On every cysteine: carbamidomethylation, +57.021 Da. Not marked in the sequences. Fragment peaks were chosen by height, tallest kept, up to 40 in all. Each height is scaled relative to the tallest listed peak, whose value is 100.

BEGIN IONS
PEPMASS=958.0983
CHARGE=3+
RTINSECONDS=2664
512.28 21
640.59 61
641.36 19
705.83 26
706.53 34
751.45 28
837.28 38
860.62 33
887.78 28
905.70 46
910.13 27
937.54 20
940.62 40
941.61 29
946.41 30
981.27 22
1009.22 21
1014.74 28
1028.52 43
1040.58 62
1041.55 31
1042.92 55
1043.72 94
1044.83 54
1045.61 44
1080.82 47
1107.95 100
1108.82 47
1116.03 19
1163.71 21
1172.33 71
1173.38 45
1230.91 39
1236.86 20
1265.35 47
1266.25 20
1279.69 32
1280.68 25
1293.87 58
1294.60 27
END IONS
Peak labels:
y10	1040.58
y13 +PAA	1279.69
y13(2+)	640.59
y14(2+) +M	705.83
y16(2+) +FD	837.28
y20(2+)	1014.74
y21(2+) +G	1042.92
y22(2+) +E	1107.95
y23(2+) +E	1172.33
y24(2+) +E	1236.86
y25(2+) +G	1265.35
y26(2+) +G	1293.87
y28(3+) +GA	905.70
b22(2+)	1009.22
b7-H2O	512.28
y10 isotope	1041.55
y13 isotope	1280.68
Top hit: GTGAGGEEEGGANLFDMPAAPSHEVASTGR [0.90]
Elemental formula: C118H182N36O46S; Precursor mass error: +0.0 ppm; Precursor neutral mass: 2871.273 Da; Residues the ladder does not order: G1-T2, G3-A4, G11-L14, F15-D16, P18-A20, P21-S22, H23-R30

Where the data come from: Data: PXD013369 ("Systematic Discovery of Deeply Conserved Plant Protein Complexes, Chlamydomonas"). Biological source: Chlamydomonas reinhardtii. Recorded for this sample: run type: fraction series; material: whole cells; fraction: 50. Protein cleavage by trypsin. Peptides were fragmented with CID. Low-resolution MS/MS; allow 0.5 m/z on fragment masses.